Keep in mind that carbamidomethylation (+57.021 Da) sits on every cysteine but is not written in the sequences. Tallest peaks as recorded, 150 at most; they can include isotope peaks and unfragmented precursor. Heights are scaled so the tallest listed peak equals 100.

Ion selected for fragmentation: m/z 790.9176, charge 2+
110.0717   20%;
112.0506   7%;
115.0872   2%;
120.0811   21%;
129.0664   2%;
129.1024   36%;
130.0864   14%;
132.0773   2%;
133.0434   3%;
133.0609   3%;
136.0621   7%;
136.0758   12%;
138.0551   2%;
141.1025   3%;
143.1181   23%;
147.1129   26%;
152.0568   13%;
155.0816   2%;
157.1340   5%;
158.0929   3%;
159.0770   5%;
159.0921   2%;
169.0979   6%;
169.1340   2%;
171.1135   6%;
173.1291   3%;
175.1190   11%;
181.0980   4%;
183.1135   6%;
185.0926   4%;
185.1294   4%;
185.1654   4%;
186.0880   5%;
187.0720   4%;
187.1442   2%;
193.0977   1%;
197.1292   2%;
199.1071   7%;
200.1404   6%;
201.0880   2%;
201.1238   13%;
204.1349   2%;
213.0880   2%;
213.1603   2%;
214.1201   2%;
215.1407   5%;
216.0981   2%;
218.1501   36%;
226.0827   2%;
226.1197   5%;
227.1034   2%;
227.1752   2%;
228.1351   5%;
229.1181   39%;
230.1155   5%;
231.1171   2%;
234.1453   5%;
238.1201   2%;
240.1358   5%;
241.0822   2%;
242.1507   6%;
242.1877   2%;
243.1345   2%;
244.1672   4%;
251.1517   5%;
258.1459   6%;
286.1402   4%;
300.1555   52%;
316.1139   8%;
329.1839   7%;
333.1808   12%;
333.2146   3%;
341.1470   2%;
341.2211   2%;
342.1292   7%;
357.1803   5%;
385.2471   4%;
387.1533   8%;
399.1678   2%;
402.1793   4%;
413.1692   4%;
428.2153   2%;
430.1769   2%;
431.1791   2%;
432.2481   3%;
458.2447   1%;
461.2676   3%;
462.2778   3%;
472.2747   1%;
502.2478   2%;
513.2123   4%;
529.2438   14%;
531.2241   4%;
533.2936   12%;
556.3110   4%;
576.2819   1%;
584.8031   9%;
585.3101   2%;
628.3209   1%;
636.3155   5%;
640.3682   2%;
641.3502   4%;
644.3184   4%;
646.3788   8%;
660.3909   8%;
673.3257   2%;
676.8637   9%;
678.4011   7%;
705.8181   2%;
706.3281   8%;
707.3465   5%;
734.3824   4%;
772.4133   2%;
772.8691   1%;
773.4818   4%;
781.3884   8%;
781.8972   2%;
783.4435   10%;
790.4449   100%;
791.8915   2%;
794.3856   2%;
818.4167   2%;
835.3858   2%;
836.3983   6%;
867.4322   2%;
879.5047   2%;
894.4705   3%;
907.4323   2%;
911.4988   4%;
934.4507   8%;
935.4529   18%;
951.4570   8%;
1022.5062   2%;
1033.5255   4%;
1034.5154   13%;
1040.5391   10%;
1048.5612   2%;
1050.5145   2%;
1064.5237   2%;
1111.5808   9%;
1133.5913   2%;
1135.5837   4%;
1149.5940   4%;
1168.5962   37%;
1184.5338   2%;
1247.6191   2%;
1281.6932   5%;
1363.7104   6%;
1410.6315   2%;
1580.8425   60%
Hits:
* LDALGAEQHLTVDAK	confident
Modified residues: none
Formula: C68H113N19O24
Cleavages seen: 14 of 14
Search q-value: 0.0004
Species: Mus musculus
Neutral mass: 1579.821 Da
Stretches of unproven order: none
Peaks accounted for:
110.0717	H immonium
129.0664	internal GA
129.1024	y1-18
130.0864	y1-17
143.1181	internal LG-28
147.1129	y1
157.1340	internal AL-28
159.0770	internal DA-28
171.1135	internal LG
185.1294	internal AL
187.0720	internal DA
187.1442	internal LT-28
197.1292	internal LT-18
200.1404	y2-18
201.0880	internal AE
201.1238	a2
215.1407	internal LT
218.1501	y2
229.1181	b2
242.1507	internal ALG
251.1517	internal HL
286.1402	internal VDA
300.1555	b3
333.1808	y3
357.1803	internal DALG
432.2481	y4
533.2936	y5
576.2819	y11-17^2
584.8031	y11^2
585.3101	y11^2 13C
641.3502	y12^2
646.3788	y6
676.8637	y13^2
734.3824	y14^2
781.3884	b8-17
783.4435	y7
894.4705	y8-17
911.4988	y8
935.4529	b9
1040.5391	y9
1048.5612	b10
1111.5808	y10
1149.5940	b11
1168.5962	y11
1281.6932	y12
1363.7104	b13
1580.8425	precursor

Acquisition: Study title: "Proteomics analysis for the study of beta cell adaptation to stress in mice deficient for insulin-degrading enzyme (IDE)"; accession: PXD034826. Source organism: Mus musculus. The sample: strain: NOD; material: pancreatic islets. Proteins were cut into peptides with trypsin. The measurements were made on timsTOF. Peaks come from MaxQuant's processed lists, in which most multiply charged fragments are given as 1+.